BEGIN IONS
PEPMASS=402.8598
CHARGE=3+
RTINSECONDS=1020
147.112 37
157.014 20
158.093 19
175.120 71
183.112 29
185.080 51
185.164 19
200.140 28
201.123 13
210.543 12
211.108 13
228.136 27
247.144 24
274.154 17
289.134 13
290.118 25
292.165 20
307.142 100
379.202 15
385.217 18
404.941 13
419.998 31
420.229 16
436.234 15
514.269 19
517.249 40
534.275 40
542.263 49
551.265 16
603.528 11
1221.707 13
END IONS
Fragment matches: 147.112: y1 +K, 307.142: y2 +C[+57.0215], 420.229: y3 +I, 534.275: y4 +N, 292.165: b2 +KY, 379.202: b3 +S, 542.263: b4 +Y, 289.134: y2-18, 290.118: y2-17, 517.249: y4-17, 274.154: b2-18, 514.269: a4, 200.140: int. NI-28, 228.136: int. NI
Best hit: KYSYMNIC[+57.0215]K (prob. 0.99)
PTMs: carbamidomethylation on C8
Elemental formula: C53H83N13O15S2
Monoisotopic mass: 1205.5573 Da
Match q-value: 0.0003
Residues the ladder does not order: K1-Y2

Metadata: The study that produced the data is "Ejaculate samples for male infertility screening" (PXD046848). The sample was taken from Homo sapiens. The sample: material: spermatozoa; clinical group: healthy normozoospermic fertile. Protease for the digest: trypsin. Run on Q Exactive HF.